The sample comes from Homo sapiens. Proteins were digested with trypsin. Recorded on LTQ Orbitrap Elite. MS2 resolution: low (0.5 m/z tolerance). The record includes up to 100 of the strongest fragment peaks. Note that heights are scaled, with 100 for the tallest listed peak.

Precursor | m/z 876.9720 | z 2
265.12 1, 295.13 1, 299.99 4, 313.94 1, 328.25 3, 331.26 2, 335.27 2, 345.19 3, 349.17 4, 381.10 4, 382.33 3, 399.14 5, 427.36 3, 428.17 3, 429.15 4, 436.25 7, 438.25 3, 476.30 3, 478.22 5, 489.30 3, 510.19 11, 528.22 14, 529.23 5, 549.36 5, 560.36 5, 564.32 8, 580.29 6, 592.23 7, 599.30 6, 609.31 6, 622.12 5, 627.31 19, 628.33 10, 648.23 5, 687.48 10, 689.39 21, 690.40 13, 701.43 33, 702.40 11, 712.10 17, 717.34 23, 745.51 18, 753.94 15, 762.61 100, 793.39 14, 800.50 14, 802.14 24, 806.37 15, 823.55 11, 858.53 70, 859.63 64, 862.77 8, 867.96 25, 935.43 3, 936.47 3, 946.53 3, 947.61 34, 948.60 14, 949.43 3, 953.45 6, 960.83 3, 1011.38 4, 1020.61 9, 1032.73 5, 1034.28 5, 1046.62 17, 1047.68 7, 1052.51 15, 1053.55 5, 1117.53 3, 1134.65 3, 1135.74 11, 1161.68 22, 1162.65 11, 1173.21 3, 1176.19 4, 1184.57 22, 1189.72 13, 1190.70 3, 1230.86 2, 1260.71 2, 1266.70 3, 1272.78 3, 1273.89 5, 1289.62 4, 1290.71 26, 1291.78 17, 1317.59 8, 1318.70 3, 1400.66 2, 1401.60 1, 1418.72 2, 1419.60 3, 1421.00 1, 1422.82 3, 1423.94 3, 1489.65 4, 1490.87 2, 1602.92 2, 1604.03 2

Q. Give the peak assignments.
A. {"y_3 +AIK[Label:2H(4)]": 335.27, "y_4 +T": 436.25, "y_5 +Q": 564.32, "y_6 +H": 701.43, "y_7 +V": 800.50, "y_8 +F": 947.61, "y_9 +V": 1046.62, "y_10 +D": 1161.68, "y_11 +E": 1290.71, "y_12 +K[Label:2H(4)]": 1422.82, "y_12^2": 712.10, "y_13^2 +T": 762.61, "b_5": 592.23, "b_7 +DV": 806.37, "b_8 +F": 953.45, "b_9 +V": 1052.51, "b_10 +H": 1189.72, "b_11 +Q": 1317.59, "b_12 +T": 1418.72, "b_13 +A": 1489.65, "b_13^2": 745.51, "b_14^2 +I": 802.14, "y_11-H2O": 1272.78, "b_6-H2O": 689.39, "b_8-H2O": 935.43, "b_12-H2O": 1400.66, "a_11": 1289.62, "prec-H2O^2": 867.96, "y_6 13C": 702.40, "y_8 13C": 948.60, "y_9 13C": 1047.68, "b_9 13C": 1053.55, "y_10 13C": 1162.65, "b_10 13C": 1190.70, "y_11 13C": 1291.78, "b_11 13C": 1318.70, "y_12 13C": 1423.94}

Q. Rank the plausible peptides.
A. NDTK[Label:2H(4)]EDVFVHQTAIK[Label:2H(4)] - 0.99

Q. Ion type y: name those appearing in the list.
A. y3, y4, y5, y6, y7, y8, y9, y10, y11, y12 and y13.

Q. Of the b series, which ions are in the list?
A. b5, b7, b8, b9, b10, b11, b12, b13 and b14.

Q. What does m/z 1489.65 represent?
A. The signal at m/z 1489.65 is annotated b_13: the first 13 residues (NDTKEDVFVHQTA), charge 1+.